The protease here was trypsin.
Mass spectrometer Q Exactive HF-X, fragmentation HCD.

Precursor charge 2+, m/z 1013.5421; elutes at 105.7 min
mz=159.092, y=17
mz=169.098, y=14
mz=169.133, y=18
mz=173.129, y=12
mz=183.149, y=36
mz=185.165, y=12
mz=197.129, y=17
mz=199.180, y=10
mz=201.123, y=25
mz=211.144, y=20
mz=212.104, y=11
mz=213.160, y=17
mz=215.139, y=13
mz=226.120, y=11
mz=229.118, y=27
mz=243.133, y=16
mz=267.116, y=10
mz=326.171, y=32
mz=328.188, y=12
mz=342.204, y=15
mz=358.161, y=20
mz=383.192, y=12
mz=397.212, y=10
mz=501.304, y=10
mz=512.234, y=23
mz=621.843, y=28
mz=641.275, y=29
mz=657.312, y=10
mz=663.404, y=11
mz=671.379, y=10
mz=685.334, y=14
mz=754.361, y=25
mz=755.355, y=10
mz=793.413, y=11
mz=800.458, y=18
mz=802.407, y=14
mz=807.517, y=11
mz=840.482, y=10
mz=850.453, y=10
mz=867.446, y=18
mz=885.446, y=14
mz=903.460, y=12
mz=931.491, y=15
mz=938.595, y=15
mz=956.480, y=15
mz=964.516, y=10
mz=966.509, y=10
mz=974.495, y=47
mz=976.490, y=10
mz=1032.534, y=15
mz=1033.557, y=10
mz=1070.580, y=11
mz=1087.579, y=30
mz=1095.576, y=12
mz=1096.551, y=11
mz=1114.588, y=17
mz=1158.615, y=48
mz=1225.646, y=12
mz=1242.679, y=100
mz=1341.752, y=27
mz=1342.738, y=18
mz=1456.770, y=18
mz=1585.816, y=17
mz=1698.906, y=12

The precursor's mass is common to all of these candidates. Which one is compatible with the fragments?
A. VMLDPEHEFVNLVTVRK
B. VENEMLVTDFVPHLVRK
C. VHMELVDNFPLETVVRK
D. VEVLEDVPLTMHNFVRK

D fits best.

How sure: 0.99
Ion assignments: y5 663.404 | y6 800.458 | y7 931.491 | y8 1032.534 | y10 1242.679 | y10^2+ 621.843 | y11 1341.752 | y11^2+ 671.379 | y12 1456.770 | y13 1585.816 | y13^2+ 793.413 | y14 1698.906 | b2 229.118 | b3 328.188 | b6 685.334 | b10 1095.576 | y10-NH3 1225.646 | a2 201.123 | EVL internal 342.204 | LED internal 358.161